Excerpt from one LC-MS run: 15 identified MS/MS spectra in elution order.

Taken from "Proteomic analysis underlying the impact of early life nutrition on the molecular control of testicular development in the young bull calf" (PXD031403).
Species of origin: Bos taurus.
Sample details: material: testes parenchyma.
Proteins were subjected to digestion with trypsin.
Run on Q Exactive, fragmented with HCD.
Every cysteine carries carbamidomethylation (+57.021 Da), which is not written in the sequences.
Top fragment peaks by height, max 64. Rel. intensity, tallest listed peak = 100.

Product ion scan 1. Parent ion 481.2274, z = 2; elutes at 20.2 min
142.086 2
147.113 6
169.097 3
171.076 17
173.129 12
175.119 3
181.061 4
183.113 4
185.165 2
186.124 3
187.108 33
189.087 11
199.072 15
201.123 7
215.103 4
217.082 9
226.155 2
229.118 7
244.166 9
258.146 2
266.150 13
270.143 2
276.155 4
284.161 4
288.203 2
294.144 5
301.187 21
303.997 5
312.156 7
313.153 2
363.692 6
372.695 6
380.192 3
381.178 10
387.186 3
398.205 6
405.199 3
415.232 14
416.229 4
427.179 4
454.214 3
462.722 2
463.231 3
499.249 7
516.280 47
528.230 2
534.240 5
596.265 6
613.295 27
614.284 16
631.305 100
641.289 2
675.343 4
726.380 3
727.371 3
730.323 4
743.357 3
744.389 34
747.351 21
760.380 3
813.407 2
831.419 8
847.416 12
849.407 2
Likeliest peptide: DVNVEEEK (high, 90%)
Modified residues: none; Molecular formula: C39H64N10O18; Theoretical neutral mass: 960.4400 Da; Protein: Cytochrome b-245 chaperone 1 (CYBC1, Q3SZM3); Position in protein: 109-116
Peak annotations: [(147.113, "y1"), (187.108, "a2"), (215.103, "b2"), (258.146, "y2-H2O"), (276.155, "y2"), (387.186, "y3-H2O"), (405.199, "y3"), (534.240, "y4"), (730.323, "y6-NH3"), (747.351, "y6")]
Probable co-eluting peptide: ESLDTNGPK [z=2] - b2 217.082, y2 244.166, y3 301.187, y4 415.232, y5 516.280, y6 631.305, y7 744.389, y8 831.419

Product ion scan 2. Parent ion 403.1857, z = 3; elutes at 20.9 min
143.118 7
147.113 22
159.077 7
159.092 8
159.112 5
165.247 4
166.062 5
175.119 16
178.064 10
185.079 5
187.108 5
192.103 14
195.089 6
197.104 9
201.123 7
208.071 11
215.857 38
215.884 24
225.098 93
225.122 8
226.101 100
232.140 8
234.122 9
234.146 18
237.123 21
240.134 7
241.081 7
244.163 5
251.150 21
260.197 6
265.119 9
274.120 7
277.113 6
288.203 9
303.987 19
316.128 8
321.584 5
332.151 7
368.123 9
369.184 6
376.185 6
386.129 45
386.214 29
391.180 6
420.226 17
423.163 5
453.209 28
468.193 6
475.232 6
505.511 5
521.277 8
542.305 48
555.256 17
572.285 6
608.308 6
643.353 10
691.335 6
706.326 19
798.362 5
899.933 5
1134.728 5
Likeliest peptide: LHSDM[+15.9949]STWSK (high, 90%)
Modified residues: oxidation on M5; Molecular formula: C51H78N14O18S; Theoretical neutral mass: 1206.5339 Da
Peak annotations: [(147.113, "y1"), (159.092, "immonium W"), (234.146, "y2"), (251.150, "b2"), (420.226, "y3"), (453.209, "b4"), (521.277, "y4"), (608.308, "y5")]

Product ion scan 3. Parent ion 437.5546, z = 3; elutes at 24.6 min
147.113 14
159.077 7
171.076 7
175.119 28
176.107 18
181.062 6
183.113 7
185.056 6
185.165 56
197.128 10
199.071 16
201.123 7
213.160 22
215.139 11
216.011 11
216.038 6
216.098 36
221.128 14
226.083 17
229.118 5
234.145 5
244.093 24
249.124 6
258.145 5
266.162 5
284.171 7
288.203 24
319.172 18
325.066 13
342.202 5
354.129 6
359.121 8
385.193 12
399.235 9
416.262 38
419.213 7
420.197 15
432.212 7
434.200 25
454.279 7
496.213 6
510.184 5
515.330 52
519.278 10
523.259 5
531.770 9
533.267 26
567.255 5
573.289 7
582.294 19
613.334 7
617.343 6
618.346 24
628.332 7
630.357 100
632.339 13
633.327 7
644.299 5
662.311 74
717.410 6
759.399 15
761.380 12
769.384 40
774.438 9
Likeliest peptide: FTNEDHLAVHK (high, 90%)
Modified residues: none; Molecular formula: C58H87N17O18; Theoretical neutral mass: 1309.6415 Da
Peak annotations: [(147.113, "y1"), (221.128, "a2"), (249.124, "b2"), (266.162, "y2-H2O"), (284.171, "y2"), (454.279, "y4"), (523.259, "y9-NH3++"), (531.770, "y9++"), (573.289, "y10-H2O++"), (582.294, "y10++")]
Probable co-eluting peptide: NEDVQLR [z=2] - y1 175.119, b2 244.093, y2 288.203, b3 359.121, y3 416.262, y4 515.330, y5 630.357, y6 759.399

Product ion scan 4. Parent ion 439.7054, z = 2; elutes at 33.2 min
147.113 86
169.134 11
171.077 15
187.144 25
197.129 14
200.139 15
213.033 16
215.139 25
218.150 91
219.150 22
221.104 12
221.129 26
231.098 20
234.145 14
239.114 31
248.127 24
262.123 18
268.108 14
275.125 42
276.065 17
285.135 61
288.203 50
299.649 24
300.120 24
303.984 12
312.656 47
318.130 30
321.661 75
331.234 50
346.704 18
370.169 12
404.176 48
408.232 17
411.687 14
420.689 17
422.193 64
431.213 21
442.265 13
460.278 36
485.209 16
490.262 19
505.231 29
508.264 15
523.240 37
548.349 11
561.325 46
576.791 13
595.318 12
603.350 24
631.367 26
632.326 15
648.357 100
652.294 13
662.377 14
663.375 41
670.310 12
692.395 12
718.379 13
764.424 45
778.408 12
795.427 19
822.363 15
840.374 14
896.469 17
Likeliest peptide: CDLSDIR (high, 90%)
Modified residues: only the fixed ones; Molecular formula: C34H59N11O14S; Theoretical neutral mass: 877.3964 Da; Protein: RAB31, member RAS onco family (RAB31, A0AAA9SC02); Position in protein: 183-189
Peak annotations: [(276.065, "b2"), (288.203, "y2"), (490.262, "y4"), (603.350, "y5"), (718.379, "y6")]
Probable co-eluting peptide: FHHTFSTEIAK [z=3] - y1 147.113, y2 218.150, b2 285.135, y3 331.234, b3 422.193, y4 460.278, b4 523.240, y5 561.325, y6 648.357, b5 670.310, y7 795.427, y8 896.469

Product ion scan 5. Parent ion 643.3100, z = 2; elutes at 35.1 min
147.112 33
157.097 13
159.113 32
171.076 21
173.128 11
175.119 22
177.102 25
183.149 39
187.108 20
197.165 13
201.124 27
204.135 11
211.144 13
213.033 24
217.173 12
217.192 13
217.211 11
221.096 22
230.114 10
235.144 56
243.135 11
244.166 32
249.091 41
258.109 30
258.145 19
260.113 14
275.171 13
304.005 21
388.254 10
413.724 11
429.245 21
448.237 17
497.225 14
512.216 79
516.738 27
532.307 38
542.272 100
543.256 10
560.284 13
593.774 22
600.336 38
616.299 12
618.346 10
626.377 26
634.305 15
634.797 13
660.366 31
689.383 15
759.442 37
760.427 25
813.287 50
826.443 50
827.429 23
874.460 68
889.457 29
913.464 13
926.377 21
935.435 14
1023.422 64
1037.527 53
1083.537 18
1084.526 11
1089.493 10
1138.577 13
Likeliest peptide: M[+15.9949]TYDVQGSLQK (very high, 99%)
Modified residues: oxidation on M1; Molecular formula: C54H88N14O20S; Theoretical neutral mass: 1284.6020 Da
Peak annotations: [(147.112, "y1"), (221.096, "a2"), (249.091, "b2"), (258.145, "y2-NH3"), (275.171, "y2"), (388.254, "y3"), (532.307, "y5"), (634.305, "prec-H2O++"), (634.797, "prec-NH3++"), (660.366, "y6"), (759.442, "y7"), (874.460, "y8"), (1037.527, "y9"), (1138.577, "y10")]

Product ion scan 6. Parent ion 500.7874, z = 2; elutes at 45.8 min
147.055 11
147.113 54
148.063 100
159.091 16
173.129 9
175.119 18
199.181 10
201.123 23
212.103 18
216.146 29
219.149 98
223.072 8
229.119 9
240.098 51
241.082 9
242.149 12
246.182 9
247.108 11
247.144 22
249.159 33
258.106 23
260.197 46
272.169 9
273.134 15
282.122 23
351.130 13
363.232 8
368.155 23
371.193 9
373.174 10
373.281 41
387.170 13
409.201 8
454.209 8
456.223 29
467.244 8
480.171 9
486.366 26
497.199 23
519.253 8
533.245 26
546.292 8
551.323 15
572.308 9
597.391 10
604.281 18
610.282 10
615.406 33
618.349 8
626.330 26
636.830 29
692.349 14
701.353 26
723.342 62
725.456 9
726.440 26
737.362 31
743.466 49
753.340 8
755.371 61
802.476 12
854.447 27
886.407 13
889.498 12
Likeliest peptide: EQQELLLK (very high, 99%)
Modified residues: none; Molecular formula: C44H77N11O15; Theoretical neutral mass: 999.5601 Da; Protein: WD repeat and HMG-box DNA-binding protein 1 (WDHD1, E1B7F5); Position in protein: 759-766
Peak annotations: [(147.113, "y1"), (240.098, "b2-H2O"), (241.082, "b2-NH3"), (258.106, "b2"), (260.197, "y2"), (363.232, "y6-H2O++"), (368.155, "b3-H2O"), (371.193, "internal QEL"), (373.281, "y3"), (486.366, "y4"), (497.199, "b4-H2O"), (597.391, "y5-H2O"), (610.282, "b5-H2O"), (615.406, "y5"), (725.456, "y6-H2O"), (726.440, "y6-NH3"), (743.466, "y6")]

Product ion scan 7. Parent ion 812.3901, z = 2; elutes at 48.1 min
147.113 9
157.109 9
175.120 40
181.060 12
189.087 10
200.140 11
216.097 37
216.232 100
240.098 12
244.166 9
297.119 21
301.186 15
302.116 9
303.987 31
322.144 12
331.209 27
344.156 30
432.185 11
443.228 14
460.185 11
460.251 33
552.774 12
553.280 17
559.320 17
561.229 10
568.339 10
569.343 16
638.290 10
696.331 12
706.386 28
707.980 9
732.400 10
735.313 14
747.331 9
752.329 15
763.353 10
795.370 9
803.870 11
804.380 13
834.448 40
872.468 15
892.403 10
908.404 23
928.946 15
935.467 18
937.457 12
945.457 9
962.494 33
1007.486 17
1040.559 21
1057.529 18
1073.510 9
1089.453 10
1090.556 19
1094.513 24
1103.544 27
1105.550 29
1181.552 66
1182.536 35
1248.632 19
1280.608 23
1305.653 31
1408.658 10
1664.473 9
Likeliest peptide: SQQVSSVNEEDFVR (high, 90%)
Modified residues: none; Molecular formula: C67H106N20O27; Theoretical neutral mass: 1622.7536 Da; Protein: Interleukin 6 cytokine family signal transducer (IL6ST, E1BD36); Position in protein: 850-863
Peak annotations: [(157.109, "y1-H2O"), (175.120, "y1"), (216.097, "b2"), (344.156, "b3"), (443.228, "b4"), (696.331, "y12-NH3++"), (803.870, "prec-NH3++"), (908.404, "y7"), (1007.486, "y8"), (1094.513, "y9"), (1181.552, "y10"), (1280.608, "y11"), (1408.658, "y12")]

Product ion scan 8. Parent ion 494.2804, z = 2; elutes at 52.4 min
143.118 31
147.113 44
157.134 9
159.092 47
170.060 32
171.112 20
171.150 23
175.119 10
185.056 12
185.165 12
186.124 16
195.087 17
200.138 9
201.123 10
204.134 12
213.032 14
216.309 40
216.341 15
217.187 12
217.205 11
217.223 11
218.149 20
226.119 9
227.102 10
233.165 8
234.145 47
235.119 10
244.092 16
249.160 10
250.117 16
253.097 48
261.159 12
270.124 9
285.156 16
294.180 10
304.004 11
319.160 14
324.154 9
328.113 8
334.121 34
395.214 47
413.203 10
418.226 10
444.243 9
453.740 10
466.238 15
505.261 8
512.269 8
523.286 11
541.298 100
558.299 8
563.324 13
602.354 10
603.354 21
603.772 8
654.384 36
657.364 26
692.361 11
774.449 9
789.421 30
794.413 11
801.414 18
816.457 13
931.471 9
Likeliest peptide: VVPEITAMK (high, 90%)
Modified residues: none; Molecular formula: C44H78N10O13S; Theoretical neutral mass: 986.5471 Da; Protein: DNA topoisomerase 2 (TOP2B, A0AAA9T1Q6); Position in protein: 1236-1244
Peak annotations: [(147.113, "y1"), (171.150, "a2"), (395.214, "y7++"), (563.324, "y5"), (692.361, "y6"), (789.421, "y7")]

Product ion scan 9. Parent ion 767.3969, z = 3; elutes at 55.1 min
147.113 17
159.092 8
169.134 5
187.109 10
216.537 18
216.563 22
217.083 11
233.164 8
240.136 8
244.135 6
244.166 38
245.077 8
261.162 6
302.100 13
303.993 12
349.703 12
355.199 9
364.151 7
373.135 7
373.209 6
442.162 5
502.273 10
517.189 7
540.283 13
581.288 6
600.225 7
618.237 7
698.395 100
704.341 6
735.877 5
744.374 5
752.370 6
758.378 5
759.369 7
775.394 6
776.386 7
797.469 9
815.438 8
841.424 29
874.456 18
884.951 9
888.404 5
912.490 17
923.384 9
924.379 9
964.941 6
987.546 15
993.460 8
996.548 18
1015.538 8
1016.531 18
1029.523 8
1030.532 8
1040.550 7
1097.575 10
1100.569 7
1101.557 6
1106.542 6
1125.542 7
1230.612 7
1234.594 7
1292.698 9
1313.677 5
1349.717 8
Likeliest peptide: GVHQGPQAVLSEGQDVPVAGAGAR (high, 90%)
Modified residues: none; Molecular formula: C97H158N32O33; Theoretical neutral mass: 2299.1669 Da; Protein: Solute carrier family 38 member 10 (SLC38A10, A0A3Q1LQW5); Position in protein: 590-613
Peak annotations: [(349.703, "y8++"), (502.273, "y6"), (540.283, "y12-H2O++"), (698.395, "y8"), (704.341, "b7"), (752.370, "b15++"), (775.394, "b8"), (797.469, "y9"), (841.424, "b17-H2O++"), (874.456, "b9"), (912.490, "y10"), (987.546, "b10"), (1040.550, "y11"), (1097.575, "y12")]
Probable co-eluting peptide: DEGASASPGPSLEASQQELAEPK [z=3] - y1 147.113, y2 244.166, b2 245.077, b3 302.100, b4 373.135, y3 373.209, b7 618.237, y9 1029.523, y10 1100.569

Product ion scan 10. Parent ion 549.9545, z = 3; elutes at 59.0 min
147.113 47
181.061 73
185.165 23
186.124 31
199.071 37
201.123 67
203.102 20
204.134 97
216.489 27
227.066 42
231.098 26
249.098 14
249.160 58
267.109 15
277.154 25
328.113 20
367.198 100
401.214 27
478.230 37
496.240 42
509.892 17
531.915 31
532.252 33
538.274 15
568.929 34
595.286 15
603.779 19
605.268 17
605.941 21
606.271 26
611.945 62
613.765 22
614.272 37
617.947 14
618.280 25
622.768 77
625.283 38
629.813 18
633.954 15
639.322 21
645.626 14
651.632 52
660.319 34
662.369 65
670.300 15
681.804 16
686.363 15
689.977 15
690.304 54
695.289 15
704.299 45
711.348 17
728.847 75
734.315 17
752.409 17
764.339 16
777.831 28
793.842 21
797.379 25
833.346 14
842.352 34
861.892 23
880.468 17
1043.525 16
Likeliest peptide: LYLSQYQLTHPER (high, 90%)
Modified residues: none; Molecular formula: C75H114N20O22; Theoretical neutral mass: 1646.8417 Da; Protein: GDP-mannose pyrophosphorylase A (GMPPA, A0A3Q1LUY6); Position in protein: 260-272
Peak annotations: [(249.160, "a2"), (277.154, "b2"), (401.214, "y3"), (538.274, "y4"), (629.813, "y10++"), (639.322, "y5"), (686.363, "y11++"), (728.847, "b12-NH3++"), (752.409, "y6"), (880.468, "y7"), (1043.525, "y8")]

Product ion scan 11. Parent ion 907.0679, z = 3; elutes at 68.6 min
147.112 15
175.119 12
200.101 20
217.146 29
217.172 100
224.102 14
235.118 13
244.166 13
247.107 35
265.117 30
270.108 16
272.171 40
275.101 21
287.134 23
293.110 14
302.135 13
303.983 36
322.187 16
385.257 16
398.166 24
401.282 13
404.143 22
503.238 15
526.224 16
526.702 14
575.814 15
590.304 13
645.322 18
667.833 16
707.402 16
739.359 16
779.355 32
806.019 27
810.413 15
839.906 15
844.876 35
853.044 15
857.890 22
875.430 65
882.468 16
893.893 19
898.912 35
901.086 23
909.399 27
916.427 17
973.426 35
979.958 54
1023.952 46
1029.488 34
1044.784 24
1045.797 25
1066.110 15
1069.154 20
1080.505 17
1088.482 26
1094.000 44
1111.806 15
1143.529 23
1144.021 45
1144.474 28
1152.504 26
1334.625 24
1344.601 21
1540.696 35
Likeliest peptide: ESAQQETQEMNVDSEMSHCLLPR (very high, 99%)
Modified residues: only the fixed ones; Molecular formula: C108H175N33O43S3; Theoretical neutral mass: 2718.1684 Da; Protein: Biorientation of chromosomes in cell division 1 like 1 (BOD1L1, A0AAA9T5M5); Position in protein: 1218-1240
Peak annotations: [(175.119, "y1"), (270.108, "b3-H2O"), (272.171, "y2"), (287.134, "internal SAQ"), (302.135, "internal VDS"), (385.257, "y3"), (398.166, "b4-H2O"), (526.224, "b5-H2O"), (779.355, "y13++"), (844.876, "y14++"), (882.468, "y7"), (909.399, "y15++"), (973.426, "y16++"), (1023.952, "y17++"), (1088.482, "y18++"), (1144.474, "b10-H2O"), (1152.504, "y19++"), (1344.601, "y11"), (1540.696, "y13-NH3")]

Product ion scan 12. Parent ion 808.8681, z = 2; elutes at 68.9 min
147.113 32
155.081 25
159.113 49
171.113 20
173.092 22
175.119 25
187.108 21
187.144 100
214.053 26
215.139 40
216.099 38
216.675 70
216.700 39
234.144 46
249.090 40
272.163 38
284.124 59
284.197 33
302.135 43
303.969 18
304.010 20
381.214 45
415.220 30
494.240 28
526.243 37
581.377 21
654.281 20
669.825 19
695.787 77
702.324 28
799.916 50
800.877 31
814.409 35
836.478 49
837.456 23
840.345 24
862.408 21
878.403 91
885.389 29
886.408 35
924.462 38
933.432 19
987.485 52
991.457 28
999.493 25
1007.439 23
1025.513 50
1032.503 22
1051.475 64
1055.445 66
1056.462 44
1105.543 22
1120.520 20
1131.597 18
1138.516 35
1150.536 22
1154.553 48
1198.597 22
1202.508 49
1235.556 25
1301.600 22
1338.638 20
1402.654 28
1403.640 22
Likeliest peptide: ATELFSQWM[+15.9949]ESSGK (very high, 99%)
Modified residues: oxidation on M9; Molecular formula: C70H105N17O25S; Theoretical neutral mass: 1615.7188 Da; Protein: Endoplasmic reticulum aminopeptidase 2 (ERAP2, A6QPT7); Position in protein: 764-777
Peak annotations: [(147.113, "y1"), (155.081, "b2-H2O"), (173.092, "b2"), (187.108, "y2-NH3"), (284.124, "b3-H2O"), (302.135, "b3"), (415.220, "b4"), (654.281, "y6"), (840.345, "y7"), (1055.445, "y9"), (1138.516, "y10-CH4SO"), (1202.508, "y10")]

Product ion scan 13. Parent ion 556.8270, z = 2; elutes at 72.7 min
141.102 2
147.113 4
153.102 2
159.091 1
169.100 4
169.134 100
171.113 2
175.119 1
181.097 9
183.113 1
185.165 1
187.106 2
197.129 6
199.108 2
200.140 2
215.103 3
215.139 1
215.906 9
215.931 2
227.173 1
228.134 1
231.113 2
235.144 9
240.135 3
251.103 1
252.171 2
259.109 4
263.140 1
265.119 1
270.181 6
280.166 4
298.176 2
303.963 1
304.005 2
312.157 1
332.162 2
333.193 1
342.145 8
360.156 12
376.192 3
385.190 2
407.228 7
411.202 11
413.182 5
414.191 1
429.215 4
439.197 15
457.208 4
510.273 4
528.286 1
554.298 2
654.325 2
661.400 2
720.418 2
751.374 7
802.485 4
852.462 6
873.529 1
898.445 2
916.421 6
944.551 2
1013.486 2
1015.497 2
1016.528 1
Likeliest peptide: APAAPLQAVFK (high, 90%)
Modified residues: none; Molecular formula: C53H85N13O13; Theoretical neutral mass: 1111.6390 Da; Protein: Ras-responsive element-binding protein 1 (RREB1, E1BN44); Position in protein: 492-502
Peak annotations: [(141.102, "a2"), (147.113, "y1"), (169.100, "b2"), (240.135, "b3"), (720.418, "b8"), (802.485, "y7"), (873.529, "y8"), (944.551, "y9")]
Probable co-eluting peptide: PVDFTGYWK [z=2] - b2 197.129, b3 312.157, y2 333.193, y5 654.325, y7 916.421, y8 1015.497

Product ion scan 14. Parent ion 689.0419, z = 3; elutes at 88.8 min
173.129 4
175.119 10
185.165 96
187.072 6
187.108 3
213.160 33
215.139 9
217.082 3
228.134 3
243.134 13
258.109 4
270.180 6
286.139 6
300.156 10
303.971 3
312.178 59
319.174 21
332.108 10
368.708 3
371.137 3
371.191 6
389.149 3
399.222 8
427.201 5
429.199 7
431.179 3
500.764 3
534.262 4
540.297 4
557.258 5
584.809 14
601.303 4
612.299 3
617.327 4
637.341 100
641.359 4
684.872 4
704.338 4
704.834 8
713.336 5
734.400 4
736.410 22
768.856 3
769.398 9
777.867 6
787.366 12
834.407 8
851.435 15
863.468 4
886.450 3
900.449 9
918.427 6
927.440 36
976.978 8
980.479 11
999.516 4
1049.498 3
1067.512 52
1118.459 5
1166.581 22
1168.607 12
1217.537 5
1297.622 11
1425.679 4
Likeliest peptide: ELLNQVSIPAHFVALNGDK (high, 90%)
Modified residues: none; Molecular formula: C93H149N25O28; Theoretical neutral mass: 2064.1004 Da; Protein: Complement C2 (C2, Q3SYW2); Position in protein: 607-625
Peak annotations: [(215.139, "a2"), (243.134, "b2"), (300.156, "y6-H2O++"), (500.764, "y9++"), (584.809, "y11++"), (617.327, "y6"), (641.359, "y12++"), (684.872, "y13++"), (734.400, "y14++"), (863.468, "y8"), (1168.607, "y11")]
Probable co-eluting peptide: IVGELEQMVSEDVPLDHR [z=3] - y1 175.119, b2 213.160, b3 270.180, y2 312.178, b4 399.222, y3 427.201, y5 637.341, y6 736.410, y7 851.435, b8 900.449, y8 980.479, b9 999.516, y9 1067.512, y10 1166.581, y11 1297.622, y12 1425.679

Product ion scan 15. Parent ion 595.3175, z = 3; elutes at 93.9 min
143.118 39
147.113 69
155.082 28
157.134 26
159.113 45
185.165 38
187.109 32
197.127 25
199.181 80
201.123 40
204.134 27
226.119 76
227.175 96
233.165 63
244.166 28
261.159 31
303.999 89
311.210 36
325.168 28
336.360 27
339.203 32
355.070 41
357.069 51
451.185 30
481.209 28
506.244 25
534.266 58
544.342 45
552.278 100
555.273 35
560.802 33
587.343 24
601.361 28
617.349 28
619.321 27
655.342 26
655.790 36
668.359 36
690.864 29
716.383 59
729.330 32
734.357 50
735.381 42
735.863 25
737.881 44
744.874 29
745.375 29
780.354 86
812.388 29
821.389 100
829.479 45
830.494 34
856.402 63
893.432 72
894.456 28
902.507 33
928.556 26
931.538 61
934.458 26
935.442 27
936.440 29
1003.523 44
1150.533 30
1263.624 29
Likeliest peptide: YHPPFDVVIDGLNVAK (high, 90%)
Modified residues: none; Molecular formula: C84H126N20O23; Theoretical neutral mass: 1782.9305 Da; Protein: Mitochondrial ribonuclease P catalytic subunit (PRORP, E1BFB5); Position in protein: 401-416
Peak annotations: [(147.113, "y1"), (159.113, "y3++"), (201.123, "y2-NH3"), (544.342, "y5"), (601.361, "y6"), (716.383, "y7"), (734.357, "b13++"), (829.479, "y8"), (856.402, "b7"), (928.556, "y9")]